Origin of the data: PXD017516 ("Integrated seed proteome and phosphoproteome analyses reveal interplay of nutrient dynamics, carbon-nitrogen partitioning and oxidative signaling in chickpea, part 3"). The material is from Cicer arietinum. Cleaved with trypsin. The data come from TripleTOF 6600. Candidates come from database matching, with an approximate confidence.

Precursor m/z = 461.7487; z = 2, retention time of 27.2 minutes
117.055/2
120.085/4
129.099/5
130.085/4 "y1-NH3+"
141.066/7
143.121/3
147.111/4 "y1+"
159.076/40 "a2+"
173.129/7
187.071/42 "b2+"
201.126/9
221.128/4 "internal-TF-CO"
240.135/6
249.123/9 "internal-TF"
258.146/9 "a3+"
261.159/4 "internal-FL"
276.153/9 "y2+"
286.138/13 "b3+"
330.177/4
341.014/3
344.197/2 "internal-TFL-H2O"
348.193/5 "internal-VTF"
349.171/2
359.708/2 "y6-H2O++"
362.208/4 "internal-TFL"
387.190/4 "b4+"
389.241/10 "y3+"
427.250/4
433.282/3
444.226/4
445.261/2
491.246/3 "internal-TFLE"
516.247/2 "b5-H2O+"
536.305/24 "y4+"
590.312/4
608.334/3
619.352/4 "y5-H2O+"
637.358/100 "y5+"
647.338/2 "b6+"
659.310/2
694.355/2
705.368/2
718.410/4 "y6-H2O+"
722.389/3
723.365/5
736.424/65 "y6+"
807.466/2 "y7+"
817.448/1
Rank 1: DAVTFLEK (prob. 0.99)
Share of listed intensity explained: 81%
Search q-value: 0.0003
Neutral mass: 921.483 Da